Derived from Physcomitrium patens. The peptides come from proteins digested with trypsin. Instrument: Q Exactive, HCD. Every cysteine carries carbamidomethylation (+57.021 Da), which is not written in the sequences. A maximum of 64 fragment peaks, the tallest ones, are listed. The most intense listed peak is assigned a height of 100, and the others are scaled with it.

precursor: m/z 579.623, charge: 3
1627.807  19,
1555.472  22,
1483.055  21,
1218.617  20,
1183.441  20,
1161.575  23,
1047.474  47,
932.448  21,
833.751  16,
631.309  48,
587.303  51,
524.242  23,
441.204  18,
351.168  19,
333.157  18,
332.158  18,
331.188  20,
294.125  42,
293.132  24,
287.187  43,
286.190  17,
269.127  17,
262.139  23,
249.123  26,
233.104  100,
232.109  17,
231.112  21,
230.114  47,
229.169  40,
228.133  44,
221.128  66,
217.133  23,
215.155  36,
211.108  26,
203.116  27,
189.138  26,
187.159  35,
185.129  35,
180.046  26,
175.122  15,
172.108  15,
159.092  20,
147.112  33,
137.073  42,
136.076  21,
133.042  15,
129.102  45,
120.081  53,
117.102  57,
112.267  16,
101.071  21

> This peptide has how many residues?
The peptide has 15 residues.

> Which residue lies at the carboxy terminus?
Lysine, symbol K.

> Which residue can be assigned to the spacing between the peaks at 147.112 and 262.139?
Gap: 115.027 | Match: aspartate (D) | Residue mass: 115.027

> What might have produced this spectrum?
  VQTFTIDCGKPVEDK - secure, 99%

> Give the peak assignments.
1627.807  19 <?>,
1555.472  22 <?>,
1483.055  21 <?>,
1218.617  20 <?>,
1183.441  20 <?>,
1161.575  23 <?>,
1047.474  47 <y9>,
932.448  21 <y8>,
833.751  16 <?>,
631.309  48 <y11^2+>,
587.303  51 <y5>,
524.242  23 <y9^2+>,
441.204  18 <?>,
351.168  19 <?>,
333.157  18 <?>,
332.158  18 <?>,
331.188  20 <?>,
294.125  42 <?>,
293.132  24 <?>,
287.187  43 <?>,
286.190  17 <?>,
269.127  17 <?>,
262.139  23 <y2>,
249.123  26 <?>,
233.104  100 <?>,
232.109  17 <?>,
231.112  21 <?>,
230.114  47 <?>,
229.169  40 <?>,
228.133  44 <b2>,
221.128  66 <?>,
217.133  23 <?>,
215.155  36 <?>,
211.108  26 <b2-NH3>,
203.116  27 <?>,
189.138  26 <?>,
187.159  35 <?>,
185.129  35 <?>,
180.046  26 <?>,
175.122  15 <?>,
172.108  15 <?>,
159.092  20 <?>,
147.112  33 <y1>,
137.073  42 <?>,
136.076  21 <?>,
133.042  15 <imm(C(cam))>,
129.102  45 <y1-H2O>,
120.081  53 <imm(F)>,
117.102  57 <?>,
112.267  16 <?>,
101.071  21 <imm(Q)>

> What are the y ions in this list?
y1, y2, y5, y8, y9 and y11.

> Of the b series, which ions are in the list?
b2.

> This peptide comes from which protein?
Large ribosomal subunit protein eL22 (LOC112288229, A0A2K1JSZ1), residues 20 to 34.